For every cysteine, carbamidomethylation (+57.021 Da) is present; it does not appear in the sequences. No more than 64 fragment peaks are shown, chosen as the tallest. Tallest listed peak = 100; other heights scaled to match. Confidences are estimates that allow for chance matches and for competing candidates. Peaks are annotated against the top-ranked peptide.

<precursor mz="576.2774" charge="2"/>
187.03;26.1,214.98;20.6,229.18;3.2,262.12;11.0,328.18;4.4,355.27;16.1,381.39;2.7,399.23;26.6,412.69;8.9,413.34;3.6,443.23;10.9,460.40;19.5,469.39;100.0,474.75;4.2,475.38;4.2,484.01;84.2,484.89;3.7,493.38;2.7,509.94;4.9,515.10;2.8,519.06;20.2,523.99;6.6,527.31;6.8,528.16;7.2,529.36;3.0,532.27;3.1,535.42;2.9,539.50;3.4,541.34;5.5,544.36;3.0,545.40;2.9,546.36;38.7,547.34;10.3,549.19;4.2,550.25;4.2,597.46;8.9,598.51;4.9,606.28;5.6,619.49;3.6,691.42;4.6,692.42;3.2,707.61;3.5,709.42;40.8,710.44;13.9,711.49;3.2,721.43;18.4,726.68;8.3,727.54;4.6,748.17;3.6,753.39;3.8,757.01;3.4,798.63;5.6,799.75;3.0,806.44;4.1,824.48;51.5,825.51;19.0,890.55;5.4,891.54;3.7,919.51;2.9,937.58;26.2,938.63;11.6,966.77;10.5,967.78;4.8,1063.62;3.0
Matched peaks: y2 = 262.12 | y3 = 399.23 | y4 = 546.36 | y5 = 709.42 | y5^2+ = 355.27 | y6 = 824.48 | y6^2+ = 412.69 | y7 = 937.58 | y7^2+ = 469.39 | y8^2+ = 519.06 | b2 = 214.98 | b3 = 328.18 | b4 = 443.23 | b5 = 606.28 | b6 = 753.39 | b7 = 890.55 | y5-18 = 691.42 | y6-18 = 806.44 | y7-18 = 919.51 | y7-18^2+ = 460.40 | a2 = 187.03 | y4 iso1 = 547.34 | y5 iso1 = 710.44 | y6 iso1 = 825.51 | b7 iso1 = 891.54 | y7 iso1 = 938.63
Best hit: DVLDYFHSR, secure
Elemental formula: C52H74N14O16 | Share of listed intensity explained: 66% | Backbone bonds with an ion: 7 of 8 | Stretches of unproven order: S8-R9

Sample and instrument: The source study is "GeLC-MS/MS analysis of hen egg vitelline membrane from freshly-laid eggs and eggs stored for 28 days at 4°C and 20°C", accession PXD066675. Organism(s): Gallus gallus. The study asks how the proteome of the hen egg vitelline membrane changes during 28 days of egg storage at 4 °C and at 20 °C. Membranes from freshly laid eggs and from stored eggs were pooled (six pools of four eggs per condition) and analysed by label-free GeLC-MS/MS in technical triplicate. Recorded for this sample: strain: Lohmann Tradition laying hens; material: egg vitelline membrane; time: 28 days storage; treatment: storage at 4 °C. Enzyme: trypsin. Acquired on LTQ Orbitrap Velos. MS2 resolution: low (0.5 m/z tolerance).